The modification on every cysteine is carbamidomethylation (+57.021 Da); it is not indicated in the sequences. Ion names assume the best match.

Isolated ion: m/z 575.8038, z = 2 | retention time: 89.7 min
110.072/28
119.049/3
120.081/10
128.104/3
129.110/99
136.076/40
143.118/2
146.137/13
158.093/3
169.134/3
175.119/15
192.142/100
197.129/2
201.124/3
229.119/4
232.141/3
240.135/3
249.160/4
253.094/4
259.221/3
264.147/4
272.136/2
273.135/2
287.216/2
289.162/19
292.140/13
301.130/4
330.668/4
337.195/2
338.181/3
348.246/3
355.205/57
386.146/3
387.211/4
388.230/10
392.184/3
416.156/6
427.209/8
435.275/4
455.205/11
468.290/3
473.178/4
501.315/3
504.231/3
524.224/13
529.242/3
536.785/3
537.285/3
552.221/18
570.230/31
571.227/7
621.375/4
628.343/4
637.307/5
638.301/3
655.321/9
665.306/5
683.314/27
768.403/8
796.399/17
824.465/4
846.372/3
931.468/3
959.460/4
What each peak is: y(1) +R at 175.119, y(4) +S(+79.97)DI at 570.230, y(5) +L at 683.314, y(6) +L at 796.399, b(3) +RTP at 355.205, b(4) +L at 468.290, y(1)-NH3 at 158.093, y(4)-H2O at 552.221, y(5)-H2O at 665.306, b(3)-H2O at 337.195, b(3)-NH3 at 338.181, b(7)-NH3 at 846.372, b(8)-NH3 at 959.460
Assignment: RTPLLS(+79.97)DIR, 0.45
Neutral mass: 1149.593 Da

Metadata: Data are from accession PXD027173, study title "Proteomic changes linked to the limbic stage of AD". Species: Homo sapiens. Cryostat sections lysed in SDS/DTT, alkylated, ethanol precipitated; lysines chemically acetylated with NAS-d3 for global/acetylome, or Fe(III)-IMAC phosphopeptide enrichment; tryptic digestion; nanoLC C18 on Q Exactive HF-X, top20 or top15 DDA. Sample conditions: material: brain tissue, entorhinal cortex; clinical group: Alzheimer's disease (Braak stage III-IV); extract: NAS-d3 chemical acetylation, unenriched peptides (global proteome and acetylome). The digestion used trypsin. Fragmentation by HCD.